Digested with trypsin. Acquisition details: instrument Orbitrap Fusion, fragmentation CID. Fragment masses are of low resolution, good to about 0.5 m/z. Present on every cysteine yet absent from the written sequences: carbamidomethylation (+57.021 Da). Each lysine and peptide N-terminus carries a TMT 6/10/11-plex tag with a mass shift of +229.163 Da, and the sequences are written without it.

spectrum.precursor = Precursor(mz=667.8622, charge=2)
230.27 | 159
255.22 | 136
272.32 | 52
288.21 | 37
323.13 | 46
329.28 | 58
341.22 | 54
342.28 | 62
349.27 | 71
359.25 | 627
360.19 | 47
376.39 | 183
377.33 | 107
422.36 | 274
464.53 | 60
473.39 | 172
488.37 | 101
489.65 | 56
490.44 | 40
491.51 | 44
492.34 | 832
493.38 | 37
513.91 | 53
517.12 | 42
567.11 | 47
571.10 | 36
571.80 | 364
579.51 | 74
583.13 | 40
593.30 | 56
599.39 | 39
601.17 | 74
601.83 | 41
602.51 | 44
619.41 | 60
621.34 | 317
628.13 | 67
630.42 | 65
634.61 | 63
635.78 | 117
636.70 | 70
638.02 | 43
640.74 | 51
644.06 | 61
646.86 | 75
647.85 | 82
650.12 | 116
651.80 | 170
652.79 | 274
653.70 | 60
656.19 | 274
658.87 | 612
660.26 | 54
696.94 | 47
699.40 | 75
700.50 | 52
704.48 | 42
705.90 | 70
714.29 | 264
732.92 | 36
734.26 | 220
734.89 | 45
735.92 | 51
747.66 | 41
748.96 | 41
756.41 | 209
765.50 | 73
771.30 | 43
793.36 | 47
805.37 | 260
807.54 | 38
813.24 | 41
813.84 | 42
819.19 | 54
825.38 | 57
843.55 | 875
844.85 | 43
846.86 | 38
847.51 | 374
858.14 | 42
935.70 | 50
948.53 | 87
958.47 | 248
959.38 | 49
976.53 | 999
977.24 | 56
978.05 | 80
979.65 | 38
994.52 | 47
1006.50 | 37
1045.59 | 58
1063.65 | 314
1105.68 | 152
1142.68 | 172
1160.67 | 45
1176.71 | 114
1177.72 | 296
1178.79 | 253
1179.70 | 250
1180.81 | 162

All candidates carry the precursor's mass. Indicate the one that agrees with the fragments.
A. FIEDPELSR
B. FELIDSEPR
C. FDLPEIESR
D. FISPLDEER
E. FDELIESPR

Option E. Matching the b and y ions to the spectrum gives 7 for A, 9 for B, 6 for C, 4 for D and 16 for E.

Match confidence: confident, 99%
Peak annotations: 255.22 [y2-NH3], 272.32 [y2], 341.22 [y3-H2O], 342.28 [y3-NH3], 349.27 [a1], 359.25 [y3], 360.19 [y3 isotope], 422.36 [y7 2+], 488.37 [y4], 492.34 [b2], 493.38 [b2 isotope], 593.30 [a3], 621.34 [b3], 658.87 [parent-H2O 2+], 843.55 [y7], 847.51 [b5], 948.53 [a6], 958.47 [y8], 959.38 [y8 isotope], 976.53 [b6], 1045.59 [b7-H2O], 1063.65 [b7], 1142.68 [b8-H2O], 1160.67 [b8]